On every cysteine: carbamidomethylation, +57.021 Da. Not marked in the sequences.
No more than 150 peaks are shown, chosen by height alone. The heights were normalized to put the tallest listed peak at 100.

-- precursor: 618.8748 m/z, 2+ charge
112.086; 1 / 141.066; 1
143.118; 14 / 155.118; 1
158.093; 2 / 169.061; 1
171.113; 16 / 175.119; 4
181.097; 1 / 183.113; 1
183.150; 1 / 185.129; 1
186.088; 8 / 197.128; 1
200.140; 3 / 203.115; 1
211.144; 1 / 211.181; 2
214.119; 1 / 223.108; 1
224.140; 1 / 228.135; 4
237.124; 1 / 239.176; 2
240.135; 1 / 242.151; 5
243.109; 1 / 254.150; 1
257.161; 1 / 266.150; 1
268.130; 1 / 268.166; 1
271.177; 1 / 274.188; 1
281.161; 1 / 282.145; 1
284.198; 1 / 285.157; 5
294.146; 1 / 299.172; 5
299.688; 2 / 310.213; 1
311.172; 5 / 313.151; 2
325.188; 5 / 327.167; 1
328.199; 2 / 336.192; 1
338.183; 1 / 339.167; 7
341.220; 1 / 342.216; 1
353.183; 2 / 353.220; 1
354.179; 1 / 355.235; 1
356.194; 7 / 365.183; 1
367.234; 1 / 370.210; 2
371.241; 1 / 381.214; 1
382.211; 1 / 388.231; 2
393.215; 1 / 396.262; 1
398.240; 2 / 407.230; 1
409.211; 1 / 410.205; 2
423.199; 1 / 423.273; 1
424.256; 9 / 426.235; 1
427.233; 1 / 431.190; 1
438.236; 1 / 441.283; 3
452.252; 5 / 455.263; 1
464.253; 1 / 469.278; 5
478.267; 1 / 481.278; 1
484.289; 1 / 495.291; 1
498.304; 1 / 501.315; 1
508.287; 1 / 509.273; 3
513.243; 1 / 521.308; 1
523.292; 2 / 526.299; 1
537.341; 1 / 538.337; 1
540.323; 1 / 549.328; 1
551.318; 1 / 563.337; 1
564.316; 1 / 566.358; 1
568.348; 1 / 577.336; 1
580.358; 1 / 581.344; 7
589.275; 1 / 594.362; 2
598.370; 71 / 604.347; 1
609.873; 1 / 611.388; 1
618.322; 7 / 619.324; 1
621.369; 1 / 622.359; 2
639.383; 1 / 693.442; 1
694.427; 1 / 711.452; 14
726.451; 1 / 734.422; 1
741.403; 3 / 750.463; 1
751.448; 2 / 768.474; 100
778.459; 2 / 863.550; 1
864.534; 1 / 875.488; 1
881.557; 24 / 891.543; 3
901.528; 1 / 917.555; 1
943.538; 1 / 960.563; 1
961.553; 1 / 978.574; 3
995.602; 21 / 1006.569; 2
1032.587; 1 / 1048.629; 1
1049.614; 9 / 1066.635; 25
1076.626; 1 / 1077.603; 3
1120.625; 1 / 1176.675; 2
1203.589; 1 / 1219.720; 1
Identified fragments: [(112.086, "Imm-R-NH3"), (143.118, "a2"), (158.093, "y1-NH3"), (171.113, "b2"), (175.119, "y1"), (183.150, "internal LP-CO"), (186.088, "internal AN"), (200.140, "internal NL-CO"), (211.144, "internal LP"), (214.119, "internal NV"), (224.140, "b3-H2O"), (228.135, "internal NL"), (242.151, "b3"), (257.161, "y2-NH3"), (268.166, "internal GLP"), (274.188, "y2"), (284.198, "internal LGL"), (285.157, "internal VAN"), (299.172, "internal ANL"), (325.188, "internal PIN"), (328.199, "a4"), (338.183, "b4-H2O"), (339.167, "b4-NH3"), (356.194, "b4"), (388.231, "y3"), (398.240, "internal VANL"), (424.256, "internal PINV"), (441.283, "y8^2"), (452.252, "b5-NH3"), (469.278, "b5"), (484.289, "y4-NH3"), (498.304, "y9^2"), (501.315, "y4"), (508.287, "b6-H2O"), (509.273, "b6-NH3"), (526.299, "b6"), (581.344, "y5-NH3"), (598.370, "y5"), (609.873, "p-H2O^2"), (611.388, "a7"), (621.369, "b7-H2O"), (622.359, "b7-NH3"), (639.383, "b7"), (694.427, "y6-NH3"), (711.452, "y6"), (751.448, "y7-NH3"), (768.474, "y7"), (864.534, "y8-NH3"), (881.557, "y8"), (978.574, "y9-NH3"), (995.602, "y9"), (1049.614, "y10-NH3"), (1066.635, "y10")]
Possible identities:
1. AVANLGLPINVR	99%
Modified residues: none
Elemental formula: C55H97N17O15
Calculated mass: 1235.7350 Da
Error: +0.0 ppm
Bond coverage: 10 of 11
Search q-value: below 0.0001
Order not fixed by the main ion series: A1-V2

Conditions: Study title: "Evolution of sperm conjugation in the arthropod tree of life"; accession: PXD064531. Sample details: organism: Cuerna striata; material: spermatostyles (pooled from several males); extract: SDS-PAGE gel slice, in-gel tryptic digest; fraction: gel slice 3. Digestion protease: trypsin. The measurements were made on Orbitrap Fusion Lumos.